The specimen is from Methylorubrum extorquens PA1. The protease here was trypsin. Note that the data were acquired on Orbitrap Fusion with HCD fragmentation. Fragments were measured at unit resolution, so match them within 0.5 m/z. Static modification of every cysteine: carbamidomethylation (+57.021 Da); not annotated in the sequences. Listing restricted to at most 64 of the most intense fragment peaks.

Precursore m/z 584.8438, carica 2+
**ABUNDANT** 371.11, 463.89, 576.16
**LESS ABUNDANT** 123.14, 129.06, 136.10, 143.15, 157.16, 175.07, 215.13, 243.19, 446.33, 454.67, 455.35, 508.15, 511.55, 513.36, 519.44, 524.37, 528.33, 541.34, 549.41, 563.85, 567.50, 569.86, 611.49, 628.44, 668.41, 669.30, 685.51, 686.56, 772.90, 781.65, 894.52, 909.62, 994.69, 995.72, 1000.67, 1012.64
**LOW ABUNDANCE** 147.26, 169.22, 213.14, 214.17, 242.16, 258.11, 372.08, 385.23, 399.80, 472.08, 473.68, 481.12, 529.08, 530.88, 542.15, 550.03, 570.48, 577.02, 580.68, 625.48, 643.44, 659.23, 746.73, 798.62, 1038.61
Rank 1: IEQIGSPIRR
Confidence: secure
Modified residues: none | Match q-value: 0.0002 | Source protein: Large ribosomal subunit protein uL30 (rpmD, A9W4S2) | Position in protein: 8-17 | Protein's organism: Methylorubrum extorquens | Observed mass: 1167.673 Da
Interpreted peaks:
y1-18 157.16
y1 175.07
a2 215.13
b2 243.19
b3 371.11
b3 13C 372.08
y7(2+) 399.80
y8(2+) 463.89
a5 513.36
b5-17 or y4-17 524.37
y9(2+) 528.33
y4 or b5 541.34
precursor-18(2+) 576.16
y6-17 668.41
y6-17 13C 669.30
y6 685.51
y6 13C 686.56
y7-17 781.65
y7 798.62
y8-17 909.62
b9 994.69
b9 13C 995.72
y9-17 1038.61